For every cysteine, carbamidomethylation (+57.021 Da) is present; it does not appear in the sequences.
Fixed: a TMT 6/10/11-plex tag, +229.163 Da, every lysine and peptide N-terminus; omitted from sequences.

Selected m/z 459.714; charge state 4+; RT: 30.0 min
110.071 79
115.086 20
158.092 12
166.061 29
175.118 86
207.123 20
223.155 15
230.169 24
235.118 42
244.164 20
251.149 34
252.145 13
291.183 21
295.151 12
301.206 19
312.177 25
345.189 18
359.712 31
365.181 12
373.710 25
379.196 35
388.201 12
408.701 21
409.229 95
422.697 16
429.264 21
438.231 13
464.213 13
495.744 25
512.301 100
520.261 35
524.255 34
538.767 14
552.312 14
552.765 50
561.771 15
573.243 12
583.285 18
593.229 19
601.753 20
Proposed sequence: AQT(ph)PHEDGGPQPHR
Confidence in the match: almost certain
Calculated monoisotopic mass: 1834.8315 Da
Bonds covered: 8 of 13
From protein: E3 ubiquitin-protein ligase TRIM56 (TRIM56, Q9BRZ2)
Residues: 440-453
Precursor neutral mass: 1834.827 Da
Residues whose order the peaks leave open: T3-H5, E6-G8, P10-Q11
Identified fragments: 110.071 (imm H) | 158.092 (y1-NH3) | 175.118 (y1) | 207.123 (int PH-CO) | 230.169 (whole tag) | 235.118 (int PH) | 295.151 (y2-NH3) | 301.206 (b1) | 312.177 (y2) | 373.710 (b5-H3PO4++) | 409.229 (y3) | 422.697 (b5++) | 429.264 (b2) | 438.231 (b6-H3PO4++) | 495.744 (b7-H3PO4++) | 512.301 (b3-H3PO4) | 520.261 (y4-NH3) | 524.255 (b8-H3PO4++) | 552.765 (b9-H3PO4++) | 573.243 (b8++) | 593.229 (int PHEDGG) | 601.753 (b9++)

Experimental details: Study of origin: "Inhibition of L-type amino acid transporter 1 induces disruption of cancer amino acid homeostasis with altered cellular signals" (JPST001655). This sample is of Homo sapiens origin. Tryptic phosphopeptides enriched by Fe(III)-IMAC, TMT 10-plex labeled, mixed, high pH C18 fractionated; nano LC-MS/MS on Q Exactive, MS2-based TMT quantitation. Experimental condition: material: biliary tract cancer cells; strain: KKU-100; time: 15 min; extract: Fe(III)-IMAC phosphopeptide enrichment. Digestion enzyme: trypsin. Instrument | Q Exactive.